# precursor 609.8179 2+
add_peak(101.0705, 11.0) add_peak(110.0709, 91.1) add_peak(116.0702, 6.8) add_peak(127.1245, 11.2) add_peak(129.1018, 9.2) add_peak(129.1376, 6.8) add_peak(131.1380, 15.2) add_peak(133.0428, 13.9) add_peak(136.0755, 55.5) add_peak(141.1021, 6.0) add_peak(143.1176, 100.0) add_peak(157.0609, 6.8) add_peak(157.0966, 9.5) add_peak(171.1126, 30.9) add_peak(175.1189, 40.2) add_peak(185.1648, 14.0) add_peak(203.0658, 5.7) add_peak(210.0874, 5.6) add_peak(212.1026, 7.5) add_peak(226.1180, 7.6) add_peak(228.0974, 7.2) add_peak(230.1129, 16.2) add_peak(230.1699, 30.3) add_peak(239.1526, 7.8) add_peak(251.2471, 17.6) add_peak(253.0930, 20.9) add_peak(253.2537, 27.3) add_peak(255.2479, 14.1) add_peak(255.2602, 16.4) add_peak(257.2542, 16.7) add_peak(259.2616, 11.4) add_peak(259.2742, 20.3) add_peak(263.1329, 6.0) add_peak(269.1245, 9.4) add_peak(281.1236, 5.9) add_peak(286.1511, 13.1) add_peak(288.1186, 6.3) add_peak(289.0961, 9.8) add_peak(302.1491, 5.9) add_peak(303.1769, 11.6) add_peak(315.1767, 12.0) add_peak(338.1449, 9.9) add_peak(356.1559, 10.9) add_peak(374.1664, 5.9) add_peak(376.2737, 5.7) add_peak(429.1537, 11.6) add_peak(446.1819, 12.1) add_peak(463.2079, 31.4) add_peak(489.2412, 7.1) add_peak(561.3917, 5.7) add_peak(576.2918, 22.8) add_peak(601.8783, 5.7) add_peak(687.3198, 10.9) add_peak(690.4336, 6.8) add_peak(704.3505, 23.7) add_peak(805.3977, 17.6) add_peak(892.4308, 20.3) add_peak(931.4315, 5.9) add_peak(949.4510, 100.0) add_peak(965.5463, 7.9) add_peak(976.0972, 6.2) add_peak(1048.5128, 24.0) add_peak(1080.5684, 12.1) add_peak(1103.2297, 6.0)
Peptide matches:
1) GLVGSTQIC[+57.0215]QR: 0.99
Theoretical neutral mass: 1217.6187 Da
Mass error: +2.1 ppm
Bond coverage: 9 of 10
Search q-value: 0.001
Source protein: Uncharacterized protein (MGAL_10B079475, A0A8B6GZT6)
Protein's organism: Mytilus galloprovincialis
Residues the ladder does not order: G1-L2
Labelled peaks:
mz,ion
175.12,y1
303.18,y2
463.21,y3
576.29,y4
704.35,y5
805.40,y6
892.43,y7
949.45,y8
1048.51,y9
171.11,b2
286.15,y2-NH3
446.18,y3-NH3
687.32,y5-NH3
143.12,a2
129.10,VG-CO internal
157.10,VG internal
212.10,TQ-H2O internal
230.11,TQ internal
289.10,C[+57.0215]Q internal
374.17,GSTQ internal
101.07,imm Q
133.04,imm C(cam)

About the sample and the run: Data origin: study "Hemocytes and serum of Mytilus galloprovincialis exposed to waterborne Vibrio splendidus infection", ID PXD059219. The sample was obtained from Mytilus galloprovincialis. The digestion used trypsin. Mass spectrometer used: LTQ Orbitrap Elite.